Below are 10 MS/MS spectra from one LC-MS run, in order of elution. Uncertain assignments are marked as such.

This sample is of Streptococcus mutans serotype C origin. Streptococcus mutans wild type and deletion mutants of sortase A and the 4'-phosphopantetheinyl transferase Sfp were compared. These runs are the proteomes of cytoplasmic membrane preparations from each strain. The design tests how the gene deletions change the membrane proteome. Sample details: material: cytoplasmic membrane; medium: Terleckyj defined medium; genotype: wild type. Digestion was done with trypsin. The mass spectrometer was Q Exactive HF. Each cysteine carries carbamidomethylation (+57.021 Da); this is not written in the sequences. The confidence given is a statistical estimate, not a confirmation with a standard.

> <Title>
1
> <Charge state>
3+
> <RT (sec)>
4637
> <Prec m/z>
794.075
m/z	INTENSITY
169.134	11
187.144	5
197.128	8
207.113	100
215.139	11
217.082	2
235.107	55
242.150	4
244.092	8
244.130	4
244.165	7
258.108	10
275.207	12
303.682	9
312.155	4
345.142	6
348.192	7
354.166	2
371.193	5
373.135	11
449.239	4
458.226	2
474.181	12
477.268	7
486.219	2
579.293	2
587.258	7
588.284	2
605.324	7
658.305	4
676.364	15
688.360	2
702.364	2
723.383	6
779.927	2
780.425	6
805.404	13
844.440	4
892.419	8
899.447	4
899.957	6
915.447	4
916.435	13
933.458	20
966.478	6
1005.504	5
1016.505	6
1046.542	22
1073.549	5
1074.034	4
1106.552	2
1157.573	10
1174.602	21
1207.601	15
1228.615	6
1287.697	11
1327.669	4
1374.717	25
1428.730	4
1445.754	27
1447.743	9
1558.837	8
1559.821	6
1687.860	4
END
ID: no reliable match

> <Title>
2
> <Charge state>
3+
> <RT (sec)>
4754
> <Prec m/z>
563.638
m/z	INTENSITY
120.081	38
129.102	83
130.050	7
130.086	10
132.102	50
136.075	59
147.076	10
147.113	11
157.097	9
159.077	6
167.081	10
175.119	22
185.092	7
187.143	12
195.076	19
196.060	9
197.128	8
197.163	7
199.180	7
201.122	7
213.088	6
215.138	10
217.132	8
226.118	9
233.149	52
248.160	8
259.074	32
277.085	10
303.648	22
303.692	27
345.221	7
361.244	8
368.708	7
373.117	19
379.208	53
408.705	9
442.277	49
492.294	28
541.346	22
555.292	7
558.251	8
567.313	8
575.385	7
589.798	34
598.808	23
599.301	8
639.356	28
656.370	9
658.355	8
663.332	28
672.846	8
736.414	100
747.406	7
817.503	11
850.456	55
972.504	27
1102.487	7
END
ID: no reliable match

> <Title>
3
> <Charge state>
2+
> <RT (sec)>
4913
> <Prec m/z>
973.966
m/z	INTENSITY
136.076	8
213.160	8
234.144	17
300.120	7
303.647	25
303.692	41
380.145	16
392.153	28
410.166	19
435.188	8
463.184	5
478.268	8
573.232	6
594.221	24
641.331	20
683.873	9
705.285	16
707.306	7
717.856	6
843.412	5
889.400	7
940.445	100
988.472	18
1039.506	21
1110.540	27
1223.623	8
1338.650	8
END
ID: no reliable match

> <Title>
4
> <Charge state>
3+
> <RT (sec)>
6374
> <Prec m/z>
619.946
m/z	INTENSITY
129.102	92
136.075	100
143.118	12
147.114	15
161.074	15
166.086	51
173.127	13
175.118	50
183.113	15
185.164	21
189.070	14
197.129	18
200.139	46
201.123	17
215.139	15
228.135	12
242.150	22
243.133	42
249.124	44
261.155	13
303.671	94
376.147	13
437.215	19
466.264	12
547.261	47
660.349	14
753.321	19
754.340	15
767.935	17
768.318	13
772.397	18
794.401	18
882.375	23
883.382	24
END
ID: unidentified

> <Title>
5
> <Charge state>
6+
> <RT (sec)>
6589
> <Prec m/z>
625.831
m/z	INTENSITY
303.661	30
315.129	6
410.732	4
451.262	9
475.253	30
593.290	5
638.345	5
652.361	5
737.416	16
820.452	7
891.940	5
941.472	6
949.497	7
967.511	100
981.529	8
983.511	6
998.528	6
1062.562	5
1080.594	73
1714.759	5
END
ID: not identified

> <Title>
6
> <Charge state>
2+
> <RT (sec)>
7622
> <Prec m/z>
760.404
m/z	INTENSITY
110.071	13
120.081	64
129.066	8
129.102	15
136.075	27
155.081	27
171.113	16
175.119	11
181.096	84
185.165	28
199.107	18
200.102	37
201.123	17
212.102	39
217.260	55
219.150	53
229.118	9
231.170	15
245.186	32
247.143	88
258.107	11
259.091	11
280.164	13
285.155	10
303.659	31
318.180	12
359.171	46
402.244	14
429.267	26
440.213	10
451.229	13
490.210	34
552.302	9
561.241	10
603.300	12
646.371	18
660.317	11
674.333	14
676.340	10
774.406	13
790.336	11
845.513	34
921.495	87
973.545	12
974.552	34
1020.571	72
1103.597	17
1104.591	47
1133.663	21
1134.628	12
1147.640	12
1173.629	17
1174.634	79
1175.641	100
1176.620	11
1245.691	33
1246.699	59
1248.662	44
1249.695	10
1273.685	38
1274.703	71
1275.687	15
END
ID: no confident match

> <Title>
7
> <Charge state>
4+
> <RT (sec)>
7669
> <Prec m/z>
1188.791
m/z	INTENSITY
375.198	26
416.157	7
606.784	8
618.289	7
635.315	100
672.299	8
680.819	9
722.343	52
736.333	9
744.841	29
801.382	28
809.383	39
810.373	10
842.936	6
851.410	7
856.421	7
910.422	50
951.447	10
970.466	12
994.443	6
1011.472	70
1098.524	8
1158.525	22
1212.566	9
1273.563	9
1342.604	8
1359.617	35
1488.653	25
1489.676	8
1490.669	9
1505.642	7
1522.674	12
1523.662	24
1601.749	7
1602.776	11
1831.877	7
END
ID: no peptide assigned

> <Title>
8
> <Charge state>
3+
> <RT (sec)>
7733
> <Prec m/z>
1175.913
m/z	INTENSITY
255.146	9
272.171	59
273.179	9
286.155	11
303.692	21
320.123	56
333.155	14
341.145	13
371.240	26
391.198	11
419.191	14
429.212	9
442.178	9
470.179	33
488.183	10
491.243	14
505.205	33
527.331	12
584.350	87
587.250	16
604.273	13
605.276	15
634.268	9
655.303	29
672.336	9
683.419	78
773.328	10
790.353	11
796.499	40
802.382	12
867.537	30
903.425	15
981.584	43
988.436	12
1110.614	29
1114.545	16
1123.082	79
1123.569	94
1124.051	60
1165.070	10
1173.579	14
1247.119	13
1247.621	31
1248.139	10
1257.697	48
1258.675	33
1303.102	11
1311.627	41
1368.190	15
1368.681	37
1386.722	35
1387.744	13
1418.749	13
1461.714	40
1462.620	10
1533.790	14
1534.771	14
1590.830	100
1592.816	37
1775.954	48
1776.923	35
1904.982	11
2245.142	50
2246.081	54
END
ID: unassigned
Some peaks fit a peptide that may have been co-isolated: GQFGDVWIEFTPNEEGKGFEFENAIVGGVVPR, charge 3, m/z 1175.58; its peaks: 272.171 y2; 333.155 b3; 371.240 y3; 505.205 b5; 527.331 y5; 584.350 y6; 604.273 b6; 683.419 y7; 790.353 b7; 796.499 y8; 867.537 y9; 981.584 y10; 1257.697 y12; 1590.830 y15; 1775.954 y17; 1904.982 y18

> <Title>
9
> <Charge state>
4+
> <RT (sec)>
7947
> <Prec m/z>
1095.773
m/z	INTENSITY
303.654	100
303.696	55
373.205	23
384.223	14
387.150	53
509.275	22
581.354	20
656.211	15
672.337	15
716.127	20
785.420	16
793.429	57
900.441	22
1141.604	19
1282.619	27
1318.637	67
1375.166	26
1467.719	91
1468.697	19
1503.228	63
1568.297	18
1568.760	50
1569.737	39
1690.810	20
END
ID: no reliable match

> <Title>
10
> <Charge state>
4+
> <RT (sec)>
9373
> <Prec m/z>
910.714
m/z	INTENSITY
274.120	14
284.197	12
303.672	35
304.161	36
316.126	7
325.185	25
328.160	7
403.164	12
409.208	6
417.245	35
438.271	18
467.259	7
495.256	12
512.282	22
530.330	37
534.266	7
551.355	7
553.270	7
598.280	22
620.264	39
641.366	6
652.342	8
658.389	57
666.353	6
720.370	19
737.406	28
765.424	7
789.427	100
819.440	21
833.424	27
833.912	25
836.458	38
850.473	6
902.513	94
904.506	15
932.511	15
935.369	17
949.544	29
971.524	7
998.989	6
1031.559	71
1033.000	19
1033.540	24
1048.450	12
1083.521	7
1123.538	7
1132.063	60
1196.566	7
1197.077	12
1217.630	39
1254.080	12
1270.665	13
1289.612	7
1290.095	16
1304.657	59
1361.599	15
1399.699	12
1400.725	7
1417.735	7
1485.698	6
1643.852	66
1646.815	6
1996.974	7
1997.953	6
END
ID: unidentified